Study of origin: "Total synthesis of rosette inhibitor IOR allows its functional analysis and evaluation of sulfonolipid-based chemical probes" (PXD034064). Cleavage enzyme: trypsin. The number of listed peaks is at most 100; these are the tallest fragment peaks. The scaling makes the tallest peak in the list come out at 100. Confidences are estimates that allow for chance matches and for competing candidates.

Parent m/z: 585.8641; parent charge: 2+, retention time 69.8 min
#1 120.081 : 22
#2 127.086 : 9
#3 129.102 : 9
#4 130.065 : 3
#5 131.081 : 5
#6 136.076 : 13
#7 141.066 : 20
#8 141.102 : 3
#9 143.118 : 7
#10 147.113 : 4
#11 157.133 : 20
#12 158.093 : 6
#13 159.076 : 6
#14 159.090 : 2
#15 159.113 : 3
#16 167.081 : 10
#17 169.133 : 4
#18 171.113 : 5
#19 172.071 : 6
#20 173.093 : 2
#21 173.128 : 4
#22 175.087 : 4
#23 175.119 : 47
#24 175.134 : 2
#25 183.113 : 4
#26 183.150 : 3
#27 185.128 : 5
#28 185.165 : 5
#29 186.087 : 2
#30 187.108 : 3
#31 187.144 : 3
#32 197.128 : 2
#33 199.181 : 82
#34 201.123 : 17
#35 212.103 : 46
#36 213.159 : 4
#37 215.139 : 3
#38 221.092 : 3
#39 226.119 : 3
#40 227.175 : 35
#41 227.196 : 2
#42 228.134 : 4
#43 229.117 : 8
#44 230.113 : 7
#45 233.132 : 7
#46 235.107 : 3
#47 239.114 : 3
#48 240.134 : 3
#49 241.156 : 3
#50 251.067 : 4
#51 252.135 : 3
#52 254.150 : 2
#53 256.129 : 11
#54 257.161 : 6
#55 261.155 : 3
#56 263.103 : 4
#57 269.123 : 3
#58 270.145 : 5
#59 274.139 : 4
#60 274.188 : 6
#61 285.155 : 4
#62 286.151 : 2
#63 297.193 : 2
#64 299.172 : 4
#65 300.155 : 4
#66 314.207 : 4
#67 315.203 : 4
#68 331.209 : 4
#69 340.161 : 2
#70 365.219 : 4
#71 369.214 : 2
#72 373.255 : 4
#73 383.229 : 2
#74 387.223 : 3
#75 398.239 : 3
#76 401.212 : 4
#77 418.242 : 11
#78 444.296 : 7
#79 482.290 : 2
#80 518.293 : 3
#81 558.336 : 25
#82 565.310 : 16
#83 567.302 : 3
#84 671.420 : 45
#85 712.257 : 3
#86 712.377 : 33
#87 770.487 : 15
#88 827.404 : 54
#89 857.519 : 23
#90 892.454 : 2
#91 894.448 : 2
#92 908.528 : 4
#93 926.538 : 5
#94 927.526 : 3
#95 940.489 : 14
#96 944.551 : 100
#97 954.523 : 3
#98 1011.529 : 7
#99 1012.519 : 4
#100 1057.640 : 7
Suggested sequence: LLSSVLNAVVR, firm, 99%
PTMs: none | Chemical formula: C52H95N15O15 | Precursor mass error: +0.4 ppm | Share of listed intensity explained: 52% | Bond coverage: 10 of 10 | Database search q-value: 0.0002 | Protein match: Uncharacterized protein (PTSG_10041, F2UPC1) | Protein positions: 67-77 | Neutral mass: 1169.714 Da | Order not fixed by the main ion series: none
Marked peaks: 143.118: int. AV-28, 158.093: y1-17, 159.113: int. SV-28, 171.113: int. AV, 173.128: int. LS-28, 175.119: y1, 183.113: int. LS-18, 185.165: int. VL-28, 186.087: int. NA, 187.108: int. SV, 199.181: a2, 201.123: int. LS, 213.159: int. VL, 227.175: b2, 228.134: int. LN, 256.129: int. SSV-18, 257.161: y2-17, 274.139: int. SSV, 274.188: y2, 285.155: int. NAV, 299.172: int. LNA, 314.207: b3, 373.255: y3, 383.229: b4-18, 387.223: int. LSSV, 398.239: int. VLNA, 444.296: y4, 558.336: y5, 671.420: y6, 770.487: y7, 857.519: y8, 926.538: y9-18, 927.526: y9-17, 944.551: y9, 1057.640: y10
Likely also present: GTAIDFFSGVR (2+), giving 159.076: b2, 230.113: b3, 331.209: y3, 418.242: y4, 565.310: y5, 712.377: y6, 827.404: y7, 940.489: y8, 1011.529: y9